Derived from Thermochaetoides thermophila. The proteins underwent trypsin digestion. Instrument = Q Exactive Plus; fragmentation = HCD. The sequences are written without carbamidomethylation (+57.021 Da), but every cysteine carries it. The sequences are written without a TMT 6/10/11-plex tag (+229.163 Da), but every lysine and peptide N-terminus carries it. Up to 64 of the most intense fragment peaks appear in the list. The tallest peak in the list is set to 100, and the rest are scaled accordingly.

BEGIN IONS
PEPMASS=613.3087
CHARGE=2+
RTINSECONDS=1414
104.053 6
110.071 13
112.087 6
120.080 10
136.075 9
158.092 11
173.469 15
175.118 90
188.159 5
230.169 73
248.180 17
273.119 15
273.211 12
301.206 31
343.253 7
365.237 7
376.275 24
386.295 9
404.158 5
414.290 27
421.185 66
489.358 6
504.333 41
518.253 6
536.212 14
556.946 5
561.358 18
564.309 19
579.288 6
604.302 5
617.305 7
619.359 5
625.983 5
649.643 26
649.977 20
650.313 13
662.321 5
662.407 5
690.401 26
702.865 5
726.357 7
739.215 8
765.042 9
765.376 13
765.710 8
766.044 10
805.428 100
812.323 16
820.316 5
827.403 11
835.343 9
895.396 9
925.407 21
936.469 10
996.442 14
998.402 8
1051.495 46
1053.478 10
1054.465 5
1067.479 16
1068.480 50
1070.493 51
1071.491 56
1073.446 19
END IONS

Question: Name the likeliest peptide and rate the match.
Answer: AIFEDMDR, 0.99

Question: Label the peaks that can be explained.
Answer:
175.118 → y(1)
421.185 → y(3)
536.212 → y(4)
812.323 → y(6)
925.407 → y(7)
301.206 → b(1)
414.290 → b(2)
561.358 → b(3)
690.401 → b(4)
805.428 → b(5)
936.469 → b(6)
1051.495 → b(7)
158.092 → y(1)-NH3
273.119 → y(2)-NH3
404.158 → y(3)-NH3
273.211 → a(1)
386.295 → a(2)
662.407 → a(4)
604.302 → precursor-H2O^2+
104.053 → immonium M
112.087 → immonium R-NH3
120.080 → immonium F
230.169 → intact tag

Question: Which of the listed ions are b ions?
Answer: b1, b2, b3, b4, b5, b6 and b7.

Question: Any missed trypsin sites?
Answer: No, none.